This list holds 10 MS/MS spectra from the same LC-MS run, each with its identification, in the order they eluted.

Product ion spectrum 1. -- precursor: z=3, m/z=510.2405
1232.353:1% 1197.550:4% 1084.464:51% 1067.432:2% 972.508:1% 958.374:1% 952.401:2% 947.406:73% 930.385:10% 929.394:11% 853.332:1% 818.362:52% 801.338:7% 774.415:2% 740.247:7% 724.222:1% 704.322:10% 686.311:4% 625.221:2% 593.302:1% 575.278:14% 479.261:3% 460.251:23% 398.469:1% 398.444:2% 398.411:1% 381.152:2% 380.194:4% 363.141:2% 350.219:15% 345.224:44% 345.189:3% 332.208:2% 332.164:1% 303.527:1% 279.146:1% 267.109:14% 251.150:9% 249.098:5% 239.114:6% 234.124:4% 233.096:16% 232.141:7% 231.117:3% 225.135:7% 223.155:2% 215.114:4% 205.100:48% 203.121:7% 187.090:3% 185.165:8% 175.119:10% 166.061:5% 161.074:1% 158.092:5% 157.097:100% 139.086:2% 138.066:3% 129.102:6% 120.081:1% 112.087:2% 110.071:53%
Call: TMVIHENEDDLGR
Estimated confidence: 99%
Peaks accounted for: {"Imm-H": 110.071, "Imm-R-NH3": 112.087, "y1-NH3": 158.092, "y1": 175.119, "int(MV-CO)": 203.121, "a2": 205.100, "y2-NH3": 215.114, "int(IH-CO)": 223.155, "int(MV)": 231.117, "y2": 232.141, "b2": 233.096, "int(HE-CO)": 239.114, "int(HE-H2O)": 249.098, "int(IH)": 251.150, "int(HE)": 267.109, "b3": 332.164, "y3": 345.224, "int(VIH)": 350.219, "int(HEN-H2O)": 363.141, "int(IHE)": 380.194, "int(HEN)": 381.152, "y4": 460.251, "int(VIHE)": 479.261, "y5": 575.278, "y6-H2O": 686.311, "y6": 704.322, "y7-NH3": 801.338, "y7": 818.362, "y8-H2O": 929.394, "y8-NH3": 930.385, "y8": 947.406, "y9-NH3": 1067.432, "y9": 1084.464, "y10": 1197.550}

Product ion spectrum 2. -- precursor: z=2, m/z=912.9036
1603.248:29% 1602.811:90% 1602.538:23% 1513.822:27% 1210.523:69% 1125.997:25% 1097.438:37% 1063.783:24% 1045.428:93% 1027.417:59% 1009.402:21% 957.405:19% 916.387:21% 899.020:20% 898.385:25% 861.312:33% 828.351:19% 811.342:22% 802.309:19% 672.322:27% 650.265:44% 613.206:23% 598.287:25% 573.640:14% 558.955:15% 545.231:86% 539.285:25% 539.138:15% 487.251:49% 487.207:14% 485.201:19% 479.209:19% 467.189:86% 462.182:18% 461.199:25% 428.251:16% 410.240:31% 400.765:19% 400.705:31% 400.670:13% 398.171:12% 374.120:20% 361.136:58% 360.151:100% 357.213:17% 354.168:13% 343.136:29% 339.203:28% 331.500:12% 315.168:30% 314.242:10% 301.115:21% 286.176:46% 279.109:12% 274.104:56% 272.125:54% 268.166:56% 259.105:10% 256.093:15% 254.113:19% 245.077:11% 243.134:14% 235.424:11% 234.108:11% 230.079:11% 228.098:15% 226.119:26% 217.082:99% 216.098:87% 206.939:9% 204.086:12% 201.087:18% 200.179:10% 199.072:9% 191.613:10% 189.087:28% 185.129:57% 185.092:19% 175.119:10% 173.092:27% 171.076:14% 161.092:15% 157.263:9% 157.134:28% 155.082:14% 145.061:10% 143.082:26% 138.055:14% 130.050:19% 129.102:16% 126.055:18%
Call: LATAAEDDEEISTTSGNT
Estimated confidence: 99%
Peaks accounted for: {"int(AA)": 143.082, "int(SG)": 145.061, "int(AT-H2O)": 155.082, "a2": 157.134, "int(ST-CO)": 161.092, "int(ST-H2O)": 171.076, "int(AT)": 173.092, "b2": 185.129, "int(ST)": 189.087, "int(AE)": 201.087, "y2-H2O": 216.098, "y2-NH3": 217.082, "y2": 234.108, "int(EI)": 243.134, "int(ED)": 245.077, "int(AAE-H2O)": 254.113, "int(SGN)": 259.105, "b3-H2O": 268.166, "int(AAE)": 272.125, "y3-NH3": 274.104, "b3": 286.176, "int(ATAA)": 315.168, "b4-H2O": 339.203, "b4": 357.213, "y4-H2O": 360.151, "y4-NH3": 361.136, "int(DEE)": 374.120, "b5-H2O": 410.240, "b5": 428.251, "y5-H2O": 461.199, "y5-NH3": 462.182, "y5": 479.209, "int(DEEI)": 487.207, "b6-H2O": 539.285, "y7-NH3": 650.265, "b7": 672.322, "b9-H2O": 898.385, "b9": 916.387, "b10-H2O": 1027.417, "b10": 1045.428}

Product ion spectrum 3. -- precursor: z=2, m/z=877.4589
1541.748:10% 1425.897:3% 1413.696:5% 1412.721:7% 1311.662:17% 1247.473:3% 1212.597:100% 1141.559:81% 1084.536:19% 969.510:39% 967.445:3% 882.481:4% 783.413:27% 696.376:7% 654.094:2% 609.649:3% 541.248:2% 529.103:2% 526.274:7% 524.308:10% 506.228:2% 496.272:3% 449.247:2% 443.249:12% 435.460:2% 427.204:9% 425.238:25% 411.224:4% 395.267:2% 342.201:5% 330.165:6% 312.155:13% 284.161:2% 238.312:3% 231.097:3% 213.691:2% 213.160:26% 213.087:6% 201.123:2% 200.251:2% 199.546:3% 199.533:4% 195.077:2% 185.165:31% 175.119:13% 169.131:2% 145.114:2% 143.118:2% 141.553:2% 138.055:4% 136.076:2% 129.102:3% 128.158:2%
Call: LVETVAGDSVSGIVHDR
Estimated confidence: 99%
Peaks accounted for: {"y1": 175.119, "a2": 185.165, "int(TV)": 201.123, "int(ET-H2O)": 213.087, "b2": 213.160, "int(ET)": 231.097, "int(VET-H2O)": 312.155, "int(VET)": 330.165, "b3": 342.201, "b4-H2O": 425.238, "y3": 427.204, "b4": 443.249, "b5-H2O": 524.308, "y4": 526.274, "y6": 696.376, "y7": 783.413, "y8": 882.481, "y9": 969.510, "y10": 1084.536, "y11": 1141.559, "y12": 1212.597, "y13": 1311.662, "y14": 1412.721, "y15": 1541.748}

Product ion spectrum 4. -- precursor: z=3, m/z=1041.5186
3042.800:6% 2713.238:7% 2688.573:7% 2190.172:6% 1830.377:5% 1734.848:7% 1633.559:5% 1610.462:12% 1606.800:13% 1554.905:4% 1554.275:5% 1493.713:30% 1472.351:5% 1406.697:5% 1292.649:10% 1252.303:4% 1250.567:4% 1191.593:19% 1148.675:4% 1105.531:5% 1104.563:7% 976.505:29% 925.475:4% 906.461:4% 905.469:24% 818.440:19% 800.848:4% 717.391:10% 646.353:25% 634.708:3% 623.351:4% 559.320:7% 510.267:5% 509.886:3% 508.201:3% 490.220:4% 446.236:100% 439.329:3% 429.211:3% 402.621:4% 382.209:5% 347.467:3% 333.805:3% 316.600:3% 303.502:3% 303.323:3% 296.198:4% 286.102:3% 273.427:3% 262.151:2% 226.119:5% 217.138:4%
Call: LMSDSISATTPQGVQLSNTSQASTASLPSSR
Estimated confidence: 99%
Species: Schistosoma mansoni
Peaks accounted for: {"a2": 217.138, "int(PQ)": 226.119, "y2": 262.151, "int(PQGV)": 382.209, "y4-NH3": 429.211, "y4": 446.236, "int(PQGVQ)": 510.267, "y5": 559.320, "int(PQGVQL)": 623.351, "y6": 646.353, "y7": 717.391, "y8": 818.440, "y9": 905.469, "y10": 976.505, "y11": 1104.563, "y12": 1191.593, "y13": 1292.649, "y14": 1406.697, "y15": 1493.713, "y16": 1606.800, "y17": 1734.848}

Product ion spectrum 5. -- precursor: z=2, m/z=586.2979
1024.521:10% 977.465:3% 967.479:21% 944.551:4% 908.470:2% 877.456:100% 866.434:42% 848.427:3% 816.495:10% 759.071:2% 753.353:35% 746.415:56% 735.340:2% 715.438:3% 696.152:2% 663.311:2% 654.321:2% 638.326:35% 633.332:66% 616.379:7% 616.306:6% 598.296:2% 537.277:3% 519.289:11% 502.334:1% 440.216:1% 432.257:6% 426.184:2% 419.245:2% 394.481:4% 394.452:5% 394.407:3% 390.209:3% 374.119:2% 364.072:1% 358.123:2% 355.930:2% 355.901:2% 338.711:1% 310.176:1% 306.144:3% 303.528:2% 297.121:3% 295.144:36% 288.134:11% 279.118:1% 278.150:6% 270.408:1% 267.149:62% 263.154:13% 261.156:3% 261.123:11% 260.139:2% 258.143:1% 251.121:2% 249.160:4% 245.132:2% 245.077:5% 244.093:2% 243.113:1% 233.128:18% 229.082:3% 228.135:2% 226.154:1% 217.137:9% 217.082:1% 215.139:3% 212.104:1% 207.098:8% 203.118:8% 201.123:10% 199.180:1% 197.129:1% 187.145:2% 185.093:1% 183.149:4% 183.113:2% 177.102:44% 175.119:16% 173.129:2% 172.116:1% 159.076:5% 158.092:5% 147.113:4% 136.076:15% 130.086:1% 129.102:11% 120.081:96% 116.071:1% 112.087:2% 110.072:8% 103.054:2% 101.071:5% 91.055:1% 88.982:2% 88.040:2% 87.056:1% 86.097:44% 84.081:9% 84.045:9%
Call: FFMINSSVAR
Estimated confidence: 99%
Species: Schistosoma mansoni
Peaks accounted for: {"Imm-L/I": 86.097, "Imm-N": 87.056, "Imm-R-NH3": 112.087, "Imm-F": 120.081, "y1-NH3": 158.092, "y1": 175.119, "int(MI-CO)": 217.137, "int(IN)": 228.135, "int(MI)": 245.132, "int(FM-CO)": 251.121, "int(SVA)": 258.143, "a2": 267.149, "int(FM)": 279.118, "b2": 295.144, "b3": 426.184, "y4": 432.257, "y5": 519.289, "y6-NH3": 616.306, "y6": 633.332, "y7": 746.415, "y8": 877.456, "y9": 1024.521}

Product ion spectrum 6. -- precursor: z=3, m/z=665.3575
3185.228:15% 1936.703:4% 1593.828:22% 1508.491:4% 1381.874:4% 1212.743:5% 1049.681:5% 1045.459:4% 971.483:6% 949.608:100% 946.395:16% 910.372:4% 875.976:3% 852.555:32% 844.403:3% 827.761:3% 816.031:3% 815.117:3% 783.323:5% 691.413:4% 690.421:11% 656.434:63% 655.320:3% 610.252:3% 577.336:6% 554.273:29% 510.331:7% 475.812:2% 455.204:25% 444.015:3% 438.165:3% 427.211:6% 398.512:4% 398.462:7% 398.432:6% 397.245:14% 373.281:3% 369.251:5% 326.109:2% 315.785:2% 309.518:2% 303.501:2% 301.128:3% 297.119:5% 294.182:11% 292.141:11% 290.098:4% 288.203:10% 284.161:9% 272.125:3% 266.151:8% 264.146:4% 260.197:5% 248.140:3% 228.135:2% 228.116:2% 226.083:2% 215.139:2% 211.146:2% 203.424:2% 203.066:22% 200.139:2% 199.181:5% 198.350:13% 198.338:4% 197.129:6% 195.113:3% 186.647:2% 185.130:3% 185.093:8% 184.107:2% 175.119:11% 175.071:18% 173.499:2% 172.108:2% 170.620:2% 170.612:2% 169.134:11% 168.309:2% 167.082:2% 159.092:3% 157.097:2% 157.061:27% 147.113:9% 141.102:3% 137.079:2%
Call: SDSTTPGHYVPPVPSVLLK
Estimated confidence: 99%
Species: Schistosoma mansoni
Peaks accounted for: {"y1": 147.113, "int(PS-CO)": 157.097, "int(PS-H2O)": 167.082, "int(VP-CO)": 169.134, "a2": 175.071, "int(PS)": 185.093, "int(PP)": 195.113, "int(VP)": 197.129, "b2": 203.066, "y2": 260.197, "int(VPS-H2O)": 266.151, "int(VPS)": 284.161, "b3": 290.098, "int(PGH)": 292.141, "int(VPP)": 294.182, "int(HY)": 301.128, "y7-H2O²⁺": 369.251, "y3": 373.281, "int(PSVL)": 397.245, "int(PGHY)": 455.204, "int(PSVLL)": 510.331, "int(PGHYV)": 554.273, "int(PPVPSV)": 577.336, "y6": 656.434, "b8": 783.323, "y8": 852.555, "b9": 946.395, "y9": 949.608, "b10": 1045.459}

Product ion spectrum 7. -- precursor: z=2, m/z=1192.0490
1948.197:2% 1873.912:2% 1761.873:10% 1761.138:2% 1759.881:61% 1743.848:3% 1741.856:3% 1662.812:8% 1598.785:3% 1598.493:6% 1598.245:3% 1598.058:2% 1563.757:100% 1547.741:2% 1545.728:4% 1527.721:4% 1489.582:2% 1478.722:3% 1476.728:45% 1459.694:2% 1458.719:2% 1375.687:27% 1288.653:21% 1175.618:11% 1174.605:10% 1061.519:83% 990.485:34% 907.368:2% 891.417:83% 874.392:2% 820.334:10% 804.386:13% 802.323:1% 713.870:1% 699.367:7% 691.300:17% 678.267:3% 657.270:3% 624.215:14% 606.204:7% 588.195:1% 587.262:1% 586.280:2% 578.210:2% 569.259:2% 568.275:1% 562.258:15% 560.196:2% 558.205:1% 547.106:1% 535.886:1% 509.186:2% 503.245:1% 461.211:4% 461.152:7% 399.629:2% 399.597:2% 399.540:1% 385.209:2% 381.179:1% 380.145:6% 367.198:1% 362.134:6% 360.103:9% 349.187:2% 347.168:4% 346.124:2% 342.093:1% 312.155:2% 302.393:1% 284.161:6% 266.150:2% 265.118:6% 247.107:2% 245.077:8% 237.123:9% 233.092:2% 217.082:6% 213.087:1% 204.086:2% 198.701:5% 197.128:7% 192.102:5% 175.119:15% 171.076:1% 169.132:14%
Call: YTDEDPVSTSNIAVSLETNGDR
Estimated confidence: 99%
Peaks accounted for: {"int(PV-CO)": 169.132, "y1": 175.119, "int(PV)": 197.128, "int(DP)": 213.087, "int(TD)": 217.082, "a2": 237.123, "int(DE)": 245.077, "b2-H2O": 247.107, "b2": 265.118, "int(PVS-H2O)": 266.150, "int(PVS)": 284.161, "int(DPV)": 312.155, "int(DED-H2O)": 342.093, "int(TDE)": 346.124, "y3": 347.168, "int(DED)": 360.103, "b3-H2O": 362.134, "b3": 380.145, "int(PVST)": 385.209, "int(TDED)": 461.152, "y4": 461.211, "b4": 509.186, "y5": 562.258, "int(PVSTSN)": 586.280, "b5-H2O": 606.204, "b5": 624.215, "y6": 691.300, "b7-H2O": 802.323, "y7": 804.386, "b7": 820.334, "y8-NH3": 874.392, "y8": 891.417, "b8": 907.368, "y9": 990.485, "y10": 1061.519, "y11": 1174.605, "y11 M+1": 1175.618, "y12": 1288.653, "y13": 1375.687, "y14-H2O": 1458.719, "y14-NH3": 1459.694, "y14": 1476.728, "y15": 1563.757, "y17-H2O": 1741.856, "y17": 1759.881}

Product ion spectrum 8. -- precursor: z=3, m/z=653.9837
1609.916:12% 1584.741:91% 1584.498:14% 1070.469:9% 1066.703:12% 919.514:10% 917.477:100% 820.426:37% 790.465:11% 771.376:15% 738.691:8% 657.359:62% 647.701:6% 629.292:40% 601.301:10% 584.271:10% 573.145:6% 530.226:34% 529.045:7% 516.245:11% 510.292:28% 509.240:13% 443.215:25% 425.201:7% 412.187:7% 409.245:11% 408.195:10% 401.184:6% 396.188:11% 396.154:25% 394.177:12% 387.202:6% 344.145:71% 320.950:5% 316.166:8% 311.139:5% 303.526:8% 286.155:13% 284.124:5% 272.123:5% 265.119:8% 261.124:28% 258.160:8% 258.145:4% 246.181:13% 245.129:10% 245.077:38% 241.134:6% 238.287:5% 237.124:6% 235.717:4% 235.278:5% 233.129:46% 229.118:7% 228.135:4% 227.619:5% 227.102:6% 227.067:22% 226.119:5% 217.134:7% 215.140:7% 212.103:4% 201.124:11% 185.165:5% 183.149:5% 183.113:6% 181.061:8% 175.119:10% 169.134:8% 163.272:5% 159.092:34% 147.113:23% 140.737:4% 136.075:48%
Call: WVDEVVEDAPYFTYVK
Estimated confidence: 99%
Species: Schistosoma mansoni
Peaks accounted for: {"Imm-Y": 136.075, "y1": 147.113, "Imm-W": 159.092, "y2": 246.181, "a2": 258.160, "int(DAP)": 284.124, "b2": 286.155, "int(VDE)": 344.145, "int(YFT-H2O)": 394.177, "b3": 401.184, "int(PYF)": 408.195, "y3": 409.245, "int(YFT)": 412.187, "int(VDEV)": 443.215, "int(PYFT)": 509.240, "y4": 510.292, "b4": 530.226, "a5": 601.301, "b5": 629.292, "y5": 657.359, "y13-H2O²⁺": 771.376, "y6": 820.426, "y7": 917.477}

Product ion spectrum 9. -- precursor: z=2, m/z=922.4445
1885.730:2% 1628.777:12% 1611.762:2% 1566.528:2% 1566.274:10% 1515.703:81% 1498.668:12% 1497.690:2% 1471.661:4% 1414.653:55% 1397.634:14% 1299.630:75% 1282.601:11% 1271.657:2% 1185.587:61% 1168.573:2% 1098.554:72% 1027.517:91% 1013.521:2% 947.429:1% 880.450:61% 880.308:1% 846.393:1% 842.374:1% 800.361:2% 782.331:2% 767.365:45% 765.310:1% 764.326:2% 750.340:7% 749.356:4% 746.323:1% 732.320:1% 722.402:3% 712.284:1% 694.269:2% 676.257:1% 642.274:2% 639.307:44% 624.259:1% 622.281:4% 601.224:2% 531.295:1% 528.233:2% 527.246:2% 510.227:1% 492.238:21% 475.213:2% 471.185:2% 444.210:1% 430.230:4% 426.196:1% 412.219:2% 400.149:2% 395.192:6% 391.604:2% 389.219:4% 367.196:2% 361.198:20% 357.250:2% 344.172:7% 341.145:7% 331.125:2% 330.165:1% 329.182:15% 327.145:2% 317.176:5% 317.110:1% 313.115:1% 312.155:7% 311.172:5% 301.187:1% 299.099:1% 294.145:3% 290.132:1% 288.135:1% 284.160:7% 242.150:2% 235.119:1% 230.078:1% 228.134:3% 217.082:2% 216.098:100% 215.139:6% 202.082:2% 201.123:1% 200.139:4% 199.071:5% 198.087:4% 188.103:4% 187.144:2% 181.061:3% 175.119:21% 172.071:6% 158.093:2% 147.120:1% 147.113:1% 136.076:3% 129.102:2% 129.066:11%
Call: TNLTDNSAFLQFMWR
Estimated confidence: 99%
Species: Schistosoma mansoni
Peaks accounted for: {"y1-NH3": 158.093, "y1": 175.119, "int(LT-CO)": 187.144, "a2": 188.103, "b2-H2O": 198.087, "b2-NH3": 199.071, "int(NL-CO)": 200.139, "int(NS)": 202.082, "int(LT)": 215.139, "b2": 216.098, "int(TD)": 217.082, "int(NL)": 228.134, "int(DN)": 230.078, "int(LQ)": 242.150, "int(DNS-H2O)": 299.099, "a3": 301.187, "b3-H2O": 311.172, "b3-NH3": 312.155, "int(TDN-H2O)": 313.115, "int(DNS)": 317.110, "b3": 329.182, "int(LTD)": 330.165, "int(TDN)": 331.125, "y2-NH3": 344.172, "y2": 361.198, "int(FLQ)": 389.219, "b4-H2O": 412.219, "b4": 430.230, "int(NLTD)": 444.210, "y3-NH3": 475.213, "y3": 492.238, "b5-H2O": 527.246, "b5-NH3": 528.233, "y4-NH3": 622.281, "y4": 639.307, "b6-NH3": 642.274, "y12-H2O²⁺": 749.356, "y5-NH3": 750.340, "y5": 767.365, "y6": 880.450, "y7": 1027.517, "y8": 1098.554, "y9": 1185.587, "y10-NH3": 1282.601, "y10": 1299.630, "y11-NH3": 1397.634, "y11": 1414.653, "y12-H2O": 1497.690, "y12-NH3": 1498.668, "y12": 1515.703, "y13-NH3": 1611.762, "y13": 1628.777}

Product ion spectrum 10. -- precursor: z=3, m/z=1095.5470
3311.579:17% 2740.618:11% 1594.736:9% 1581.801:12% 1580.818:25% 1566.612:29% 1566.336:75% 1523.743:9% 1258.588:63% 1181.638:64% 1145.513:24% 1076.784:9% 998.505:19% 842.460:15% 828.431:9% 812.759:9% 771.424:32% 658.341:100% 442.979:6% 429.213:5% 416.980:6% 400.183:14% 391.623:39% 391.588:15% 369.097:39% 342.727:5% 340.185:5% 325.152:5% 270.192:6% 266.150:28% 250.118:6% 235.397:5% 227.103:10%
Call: KYEFDLSFDIPVSYPSTNPELALPELDGK
Estimated confidence: 90%
Species: Schistosoma mansoni
Peaks accounted for: {"int(PE)": 227.103, "int(PEL)": 340.185, "int(PSTN)": 400.183, "y6": 658.341, "y7": 771.424, "y8": 842.460, "b9": 1145.513, "y11": 1181.638, "b10": 1258.588, "b13-H2O": 1523.743, "y15": 1580.818}

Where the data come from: Taxonomy: Schistosoma mansoni. Conditions of this sample: material: esophageal fragment; time: adult, 45 days after mouse infection. Enzyme: trypsin.